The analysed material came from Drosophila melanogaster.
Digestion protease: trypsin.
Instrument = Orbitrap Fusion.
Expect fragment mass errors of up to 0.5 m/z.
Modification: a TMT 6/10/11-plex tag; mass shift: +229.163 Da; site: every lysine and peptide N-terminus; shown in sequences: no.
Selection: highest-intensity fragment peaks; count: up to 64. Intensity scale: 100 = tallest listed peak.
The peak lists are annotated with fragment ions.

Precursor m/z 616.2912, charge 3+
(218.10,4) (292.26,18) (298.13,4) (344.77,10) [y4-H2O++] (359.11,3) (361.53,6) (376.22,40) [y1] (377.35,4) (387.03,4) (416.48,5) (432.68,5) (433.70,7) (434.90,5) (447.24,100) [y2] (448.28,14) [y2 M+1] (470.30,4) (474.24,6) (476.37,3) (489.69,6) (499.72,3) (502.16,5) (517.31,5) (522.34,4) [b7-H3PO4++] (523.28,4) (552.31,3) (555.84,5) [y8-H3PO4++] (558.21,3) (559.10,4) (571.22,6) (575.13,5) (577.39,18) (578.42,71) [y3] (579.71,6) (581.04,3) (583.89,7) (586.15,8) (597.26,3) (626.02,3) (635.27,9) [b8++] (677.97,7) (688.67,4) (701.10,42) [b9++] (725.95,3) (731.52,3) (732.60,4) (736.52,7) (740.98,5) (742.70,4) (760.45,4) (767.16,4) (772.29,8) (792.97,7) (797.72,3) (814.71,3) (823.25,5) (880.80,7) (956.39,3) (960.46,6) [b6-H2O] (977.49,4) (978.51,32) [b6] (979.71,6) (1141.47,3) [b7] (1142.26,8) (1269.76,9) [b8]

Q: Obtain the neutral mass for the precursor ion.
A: That works out to 1845.852 Da: (m/z − 1.00728) × 3.

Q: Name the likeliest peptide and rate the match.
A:
  FFDS[Phospho]GDYQMAK (confident)